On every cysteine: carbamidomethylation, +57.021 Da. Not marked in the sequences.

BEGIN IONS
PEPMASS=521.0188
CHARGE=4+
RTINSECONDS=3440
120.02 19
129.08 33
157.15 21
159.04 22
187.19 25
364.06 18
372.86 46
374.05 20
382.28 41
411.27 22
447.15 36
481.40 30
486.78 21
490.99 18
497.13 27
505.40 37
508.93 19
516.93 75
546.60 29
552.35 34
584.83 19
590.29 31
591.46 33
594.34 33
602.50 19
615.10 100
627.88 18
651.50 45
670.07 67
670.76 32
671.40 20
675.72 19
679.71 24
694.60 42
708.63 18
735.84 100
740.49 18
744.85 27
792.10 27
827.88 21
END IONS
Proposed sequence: QALDALLQHVDDEKEQTK
Confidence: almost certain, 99%
Close rivals: none
Modifications: none | Elemental formula: C88H145N25O33 | Error: +1.2 ppm | Neutral mass: 2080.046 Da | Order taken from the database: Q1-D4, L7-Q8, V10-K14, E15-K18
Matched peaks: 615.10 = y10++, 735.84 = y12++, 505.40 = y4, 552.35 = y14+++, 129.08 = y1-H2O, 546.60 = y9++, 792.10 = y13++, 411.27 = b4-NH3, 827.88 = y14++, 486.78 = b9-H2O++

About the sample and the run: The specimen is from Toxoplasma gondii. Digestion enzyme: trypsin. Acquisition was done on Orbitrap Eclipse. The fragment scans are low resolution (about ±0.5 m/z).